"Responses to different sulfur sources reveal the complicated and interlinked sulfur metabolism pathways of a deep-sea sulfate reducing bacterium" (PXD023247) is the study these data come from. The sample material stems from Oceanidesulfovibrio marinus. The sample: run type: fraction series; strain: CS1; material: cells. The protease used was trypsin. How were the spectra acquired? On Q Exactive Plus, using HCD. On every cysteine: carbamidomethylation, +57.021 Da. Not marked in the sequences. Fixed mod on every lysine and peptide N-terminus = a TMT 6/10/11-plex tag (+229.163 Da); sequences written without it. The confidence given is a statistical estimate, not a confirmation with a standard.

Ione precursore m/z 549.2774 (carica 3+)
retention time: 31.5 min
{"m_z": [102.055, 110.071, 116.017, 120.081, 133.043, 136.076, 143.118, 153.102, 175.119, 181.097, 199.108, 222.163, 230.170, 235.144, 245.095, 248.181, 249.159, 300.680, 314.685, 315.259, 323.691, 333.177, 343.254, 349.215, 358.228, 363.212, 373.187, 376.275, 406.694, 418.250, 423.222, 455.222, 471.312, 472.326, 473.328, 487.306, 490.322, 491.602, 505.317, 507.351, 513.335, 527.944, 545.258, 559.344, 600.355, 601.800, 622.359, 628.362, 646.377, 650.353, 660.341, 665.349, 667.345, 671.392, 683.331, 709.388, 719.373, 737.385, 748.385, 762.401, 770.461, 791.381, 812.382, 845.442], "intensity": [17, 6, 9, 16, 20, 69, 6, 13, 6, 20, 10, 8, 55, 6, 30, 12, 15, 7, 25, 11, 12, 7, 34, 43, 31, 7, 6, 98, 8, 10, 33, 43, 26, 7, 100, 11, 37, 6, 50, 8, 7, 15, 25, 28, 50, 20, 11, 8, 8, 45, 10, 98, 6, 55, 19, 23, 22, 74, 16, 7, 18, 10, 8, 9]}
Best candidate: IFCSPM[Oxidation]CEK (prob. 99%)
Modifications: oxidation on M6
Molecular formula: C65[13C]8H118N14[15N]2O20S3
Intensity explained: 50%
Bonds covered: 8 of 8
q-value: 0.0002
From protein: FprA family A-type flavoprotein (DQK91_13865, A0A6P1ZEH7)
Protein positions: 101-109
Organism: Oceanidesulfovibrio marinus
Neutral mass: 1644.810 Da
Order not shown by the fragments: none
Identified fragments: 102.06 -> E immonium, 120.08 -> F immonium, 133.04 -> C(cam) immonium, 230.17 -> whole tag, 315.26 -> a1, 333.18 -> y3 2+, 343.25 -> b1, 376.28 -> y1, 406.69 -> y4 2+, 423.22 -> y5-CH4SO 2+, 455.22 -> y5 2+, 487.31 -> y2-H2O, 490.32 -> b2, 505.32 -> y2, 527.94 -> precursor-CH4SO 3+, 622.36 -> a3, 650.35 -> b3, 665.35 -> y3, 709.39 -> a4, 719.37 -> b4-H2O, 737.39 -> b4, 748.39 -> y4-CH4SO, 812.38 -> y4, 845.44 -> y5-CH4SO